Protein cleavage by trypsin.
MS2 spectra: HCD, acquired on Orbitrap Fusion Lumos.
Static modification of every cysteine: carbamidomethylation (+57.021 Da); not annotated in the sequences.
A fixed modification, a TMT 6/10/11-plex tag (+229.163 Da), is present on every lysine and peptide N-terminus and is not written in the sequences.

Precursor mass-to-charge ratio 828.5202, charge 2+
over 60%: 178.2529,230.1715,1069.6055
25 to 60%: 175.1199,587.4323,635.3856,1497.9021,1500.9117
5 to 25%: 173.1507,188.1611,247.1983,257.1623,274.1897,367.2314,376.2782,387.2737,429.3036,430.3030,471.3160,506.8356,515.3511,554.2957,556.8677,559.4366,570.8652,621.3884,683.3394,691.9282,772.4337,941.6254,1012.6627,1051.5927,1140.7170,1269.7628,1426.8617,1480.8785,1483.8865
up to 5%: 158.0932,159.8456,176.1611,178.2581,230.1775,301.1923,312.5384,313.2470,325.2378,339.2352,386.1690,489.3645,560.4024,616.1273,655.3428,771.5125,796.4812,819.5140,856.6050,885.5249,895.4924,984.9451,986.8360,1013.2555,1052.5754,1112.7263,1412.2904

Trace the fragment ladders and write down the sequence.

Precursor m/z 828.5202 at 2+ works out to 1655.026 Da neutral mass.

y series | from C-terminus | start H2O + H+ (19.018):
y1 175.1199: +156.1021 = R
y2 274.1897: +99.0698 = V
y3 387.2737: +113.0840 = L/I
y ion 772.4337: +385.1600 = a gap, not read here
y ion 885.5249: +113.0912 = L/I
y ion 1069.6055: +184.0806 = tentatively P + S, order unknown
Subtracting the last y ion from MH+: 586.43 = K(+229.16) with the terminal +229.16

Series: b; read from: N-terminus; start: a proton (1.007):
b1 587.4323: +586.4250 = K(+229.16) with the terminal +229.16
b3 771.5125: +184.0802 = tentatively P + S, order unknown
b5 941.6254: +170.1129 = tentatively A + V, or G + L/I, order unknown
b6 1012.6627: +71.0373 = A
b7 1140.7170: +128.0543 = Q
b8 1269.7628: +129.0458 = E
From the final b ion to the whole peptide (MH+ minus water): 368.26 = a gap, not read here

From b 941.6254, y 772.4337 and the neutral mass: 57.02 = G

Sequence with mass gaps: K[gap 184.0802]LGAQELVR. Mass does not tell L from I, so L stands for either.

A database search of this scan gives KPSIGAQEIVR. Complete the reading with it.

184.0802: PS, 184.085 by calculation
The peptide's calculated mass is 1655.014 Da.

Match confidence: 0.99
Annotation: [(175.1199, "y1"), (274.1897, "y2"), (387.2737, "y3"), (772.4337, "y7"), (885.5249, "y8"), (1069.6055, "y10"), (587.4323, "b1"), (771.5125, "b3"), (941.6254, "b5"), (471.3160, "b5^2"), (1012.6627, "b6"), (506.8356, "b6^2"), (1140.7170, "b7"), (570.8652, "b7^2"), (1269.7628, "b8"), (635.3856, "b8^2"), (691.9282, "b9^2"), (158.0932, "y1-17"), (257.1623, "y2-17"), (1051.5927, "y10-18"), (1052.5754, "y10-17"), (559.4366, "a1"), (1112.7263, "a7"), (819.5140, "parent-18^2"), (386.1690, "int(GAQE)"), (554.2957, "int(PSIGAQ)"), (230.1715, "tag ion")]